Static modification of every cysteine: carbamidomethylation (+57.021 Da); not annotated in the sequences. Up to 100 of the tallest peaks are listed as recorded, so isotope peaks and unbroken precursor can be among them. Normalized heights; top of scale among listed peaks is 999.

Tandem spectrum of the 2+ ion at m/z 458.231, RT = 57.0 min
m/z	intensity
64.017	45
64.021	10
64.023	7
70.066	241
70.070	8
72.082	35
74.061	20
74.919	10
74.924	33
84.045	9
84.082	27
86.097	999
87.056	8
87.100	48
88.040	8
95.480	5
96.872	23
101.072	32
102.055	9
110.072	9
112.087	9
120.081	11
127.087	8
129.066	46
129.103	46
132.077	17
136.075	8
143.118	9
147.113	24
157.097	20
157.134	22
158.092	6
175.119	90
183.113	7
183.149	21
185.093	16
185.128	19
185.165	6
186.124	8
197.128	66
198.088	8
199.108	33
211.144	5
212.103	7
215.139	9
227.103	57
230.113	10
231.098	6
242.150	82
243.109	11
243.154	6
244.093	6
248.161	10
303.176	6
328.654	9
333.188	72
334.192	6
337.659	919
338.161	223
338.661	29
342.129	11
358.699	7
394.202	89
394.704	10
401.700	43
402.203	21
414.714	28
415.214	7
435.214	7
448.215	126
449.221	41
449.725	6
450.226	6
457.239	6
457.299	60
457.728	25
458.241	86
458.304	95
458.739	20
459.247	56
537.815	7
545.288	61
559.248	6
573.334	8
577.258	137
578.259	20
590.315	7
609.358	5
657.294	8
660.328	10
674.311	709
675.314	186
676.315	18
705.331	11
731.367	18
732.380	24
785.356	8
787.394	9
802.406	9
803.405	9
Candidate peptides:
  GALPEDSAR	99%
Modifications: none
Chemical formula: C37H62N12O15
Backbone bonds with an ion: 6 of 8
Observed mass: 914.447 Da
Order taken from the database: G1-A2, S7-A8
Peak labels: {"70.066": "imm P", "84.045": "imm E-H2O", "86.097": "imm L/I", "87.100": "imm L/I iso1", "88.040": "imm D", "101.072": "a2", "102.055": "imm E", "112.087": "imm R-NH3", "129.066": "b2", "157.134": "int AL-CO", "158.092": "y1-NH3", "175.119": "y1", "183.149": "int LP-CO", "185.128": "int AL", "199.108": "int PE-CO", "211.144": "int LP", "227.103": "int PE", "242.150": "b3", "243.154": "b3 iso1", "328.654": "y6-H2O(2+)", "333.188": "y3", "334.192": "y3 iso1", "337.659": "y6(2+)", "338.161": "y6(2+) iso1", "338.661": "y6(2+) iso2", "342.129": "int PED", "394.202": "y7(2+)", "394.704": "y7(2+) iso1", "448.215": "y4", "449.221": "y4 iso1", "450.226": "y4 iso2", "559.248": "y5-H2O", "577.258": "y5", "578.259": "y5 iso1", "674.311": "y6", "675.314": "y6 iso1", "676.315": "y6 iso2", "787.394": "y7"}

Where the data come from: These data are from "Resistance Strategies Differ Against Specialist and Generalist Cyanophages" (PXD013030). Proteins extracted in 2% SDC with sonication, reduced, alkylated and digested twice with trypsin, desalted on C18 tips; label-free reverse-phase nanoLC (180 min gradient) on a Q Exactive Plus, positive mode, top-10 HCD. Sample conditions: organism: Synechococcus; treatment: cyanophage infection. The enzyme used for digestion was trypsin. The data were collected using HCD fragmentation.